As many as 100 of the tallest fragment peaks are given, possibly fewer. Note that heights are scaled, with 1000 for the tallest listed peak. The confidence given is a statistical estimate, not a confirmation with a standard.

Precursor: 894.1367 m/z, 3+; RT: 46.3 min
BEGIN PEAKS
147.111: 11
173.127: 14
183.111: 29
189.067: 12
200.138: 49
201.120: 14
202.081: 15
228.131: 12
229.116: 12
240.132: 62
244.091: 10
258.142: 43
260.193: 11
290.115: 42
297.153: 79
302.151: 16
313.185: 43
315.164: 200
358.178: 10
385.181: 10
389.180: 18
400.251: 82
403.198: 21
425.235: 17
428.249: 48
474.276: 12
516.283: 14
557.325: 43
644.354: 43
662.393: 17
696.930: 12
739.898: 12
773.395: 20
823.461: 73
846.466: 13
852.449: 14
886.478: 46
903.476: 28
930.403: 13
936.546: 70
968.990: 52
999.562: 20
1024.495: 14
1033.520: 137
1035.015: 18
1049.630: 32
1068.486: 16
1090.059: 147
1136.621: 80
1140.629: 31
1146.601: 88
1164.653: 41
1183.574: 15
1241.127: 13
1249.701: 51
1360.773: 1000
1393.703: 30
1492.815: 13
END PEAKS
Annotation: 147.111 (y1 +K) | 260.193 (y2 +L) | 557.325 (y5 +PEA) | 644.354 (y6 +S) | 773.395 (y7 +E) | 886.478 (y8 +L) | 999.562 (y9 +L) | 1136.621 (y10 +H) | 1249.701 (y11 +L) | 903.476 (y16^2) | 968.990 (y17^2 +M) | 1033.520 (y18^2 +E) | 1090.059 (y19^2 +L) | 1146.601 (y20^2 +L) | 201.120 (b2 +VT) | 258.142 (b3 +G) | 389.180 (b4 +M) | 183.111 (b2-H2O) | 240.132 (b3-H2O) | 173.127 (a2) | 290.115 (int(TGM)) | 302.151 (int(GML)) | 403.198 (int(TGML))
Assignment: VTGMLLEMDQAEILHLLESPEALK (0.99)
Monoisotopic mass: 2679.3863 Da | Matched intensity: 33% | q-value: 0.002
Likely co-fragmented peptide: ISNIPVDLIFTSSLIR (2+, m/z 894.52): 315.164 (b3) | 428.249 (b4) | 823.461 (y7) | 936.546 (y8) | 1049.630 (y9) | 1164.653 (y10) | 1360.773 (y12)

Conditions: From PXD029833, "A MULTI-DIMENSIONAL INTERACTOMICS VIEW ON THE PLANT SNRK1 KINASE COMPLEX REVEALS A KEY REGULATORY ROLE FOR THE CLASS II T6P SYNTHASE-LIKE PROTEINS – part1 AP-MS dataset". In terms of species, the sample is from Arabidopsis thaliana. Protease used: trypsin.